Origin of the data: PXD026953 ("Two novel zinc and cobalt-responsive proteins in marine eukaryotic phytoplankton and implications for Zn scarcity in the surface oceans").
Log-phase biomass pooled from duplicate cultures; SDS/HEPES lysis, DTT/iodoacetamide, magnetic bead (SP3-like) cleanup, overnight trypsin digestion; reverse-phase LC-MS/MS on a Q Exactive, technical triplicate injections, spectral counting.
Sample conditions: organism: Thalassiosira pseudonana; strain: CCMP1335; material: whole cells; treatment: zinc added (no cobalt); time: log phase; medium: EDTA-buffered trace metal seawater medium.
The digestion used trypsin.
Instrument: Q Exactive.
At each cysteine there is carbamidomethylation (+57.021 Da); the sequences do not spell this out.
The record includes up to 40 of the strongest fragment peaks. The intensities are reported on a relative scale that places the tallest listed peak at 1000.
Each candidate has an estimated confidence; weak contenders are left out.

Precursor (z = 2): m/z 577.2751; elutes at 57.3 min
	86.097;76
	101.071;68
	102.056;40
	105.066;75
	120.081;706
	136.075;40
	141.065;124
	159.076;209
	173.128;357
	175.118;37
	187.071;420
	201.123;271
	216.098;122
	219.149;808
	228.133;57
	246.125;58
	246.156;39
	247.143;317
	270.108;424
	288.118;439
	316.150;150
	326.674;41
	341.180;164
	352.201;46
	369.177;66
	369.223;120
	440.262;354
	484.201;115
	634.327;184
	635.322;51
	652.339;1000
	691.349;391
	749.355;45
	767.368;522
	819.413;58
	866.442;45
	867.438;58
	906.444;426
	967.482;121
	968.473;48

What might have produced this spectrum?
GETVDPDAPRP - 0.99

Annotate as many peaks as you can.
102.056 immonium E, 159.076 a2, 173.128 int(TV-CO), 187.071 b2, 201.123 int(TV), 270.108 b3-H2O, 288.118 b3, 316.150 int(TVD), 326.674 y6^2+, 352.201 y3-NH3, 369.177 b4-H2O, 369.223 y3, 440.262 y4, 484.201 b5-H2O, 634.327 y6-H2O, 652.339 y6, 749.355 y7-H2O, 767.368 y7, 866.442 y8, 967.482 y9

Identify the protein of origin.
GDP-mannose 4,6-dehydratase (GMD1, B8C1P6, Thalassiosira pseudonana), residues 351 to 361.

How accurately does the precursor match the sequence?
The m/z calculates to 577.2778, so the error is -4.7 ppm.

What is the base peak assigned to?
The ion y6 accounts for m/z 652.339: the last 6 residues (PDAPRP), charge 1+.